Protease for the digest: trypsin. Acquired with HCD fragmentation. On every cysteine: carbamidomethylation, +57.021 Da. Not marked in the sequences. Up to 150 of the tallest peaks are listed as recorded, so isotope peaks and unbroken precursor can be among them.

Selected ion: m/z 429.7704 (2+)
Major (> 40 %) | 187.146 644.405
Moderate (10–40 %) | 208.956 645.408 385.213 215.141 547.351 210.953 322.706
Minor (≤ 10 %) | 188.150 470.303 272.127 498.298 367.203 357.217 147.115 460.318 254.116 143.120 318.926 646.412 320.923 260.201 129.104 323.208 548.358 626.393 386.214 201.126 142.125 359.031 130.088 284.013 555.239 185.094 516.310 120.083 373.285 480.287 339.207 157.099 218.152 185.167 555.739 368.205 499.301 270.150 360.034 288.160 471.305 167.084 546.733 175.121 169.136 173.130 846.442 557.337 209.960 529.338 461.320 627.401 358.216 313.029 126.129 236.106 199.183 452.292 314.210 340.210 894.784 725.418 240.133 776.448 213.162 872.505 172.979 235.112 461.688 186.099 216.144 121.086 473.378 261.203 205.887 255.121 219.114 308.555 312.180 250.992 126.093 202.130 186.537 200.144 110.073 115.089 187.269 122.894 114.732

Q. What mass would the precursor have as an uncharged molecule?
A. 857.526 Da, where the mass equals 2 times (m/z − 1.00728).

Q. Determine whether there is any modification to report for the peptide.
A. No, nothing to report.

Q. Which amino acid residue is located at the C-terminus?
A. Lysine [K].

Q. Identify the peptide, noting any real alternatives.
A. TLPSSLLK (very high)

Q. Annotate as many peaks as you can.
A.
129.10,y_1-H2O
130.09,y_1-NH3
147.12,y_1
157.10,int PS-CO
167.08,int PS-H2O
173.13,int SL-CO
185.09,int PS
186.10,int PS isotope
187.15,a_2
188.15,a_2 isotope
201.13,int SL
202.13,int SL isotope
215.14,b_2
216.14,b_2 isotope
254.12,int PSS-H2O
255.12,int PSS-H2O isotope
260.20,y_2
261.20,y_2 isotope
270.15,int SSL-H2O
272.13,int PSS
288.16,int SSL
314.21,int SLL
322.71,y_6++
323.21,y_6++ isotope
373.29,y_3
385.21,int LPSS
386.21,int LPSS isotope
460.32,y_4
461.32,y_4 isotope
498.30,int PSSLL
499.30,int PSSLL isotope
529.34,y_5-H2O
547.35,y_5
548.36,y_5 isotope
626.39,y_6-H2O
627.40,y_6-H2O isotope
644.41,y_6
645.41,y_6 isotope
646.41,y_6 2nd isotope

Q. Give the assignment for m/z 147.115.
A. You are looking at y_1 at m/z 147.115, which corresponds to the last residue (K), charge 1+.

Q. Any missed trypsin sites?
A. Zero.

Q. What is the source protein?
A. Leucine-rich repeat-containing protein 39 (LRRC39, Q96DD0), residues 74 to 81.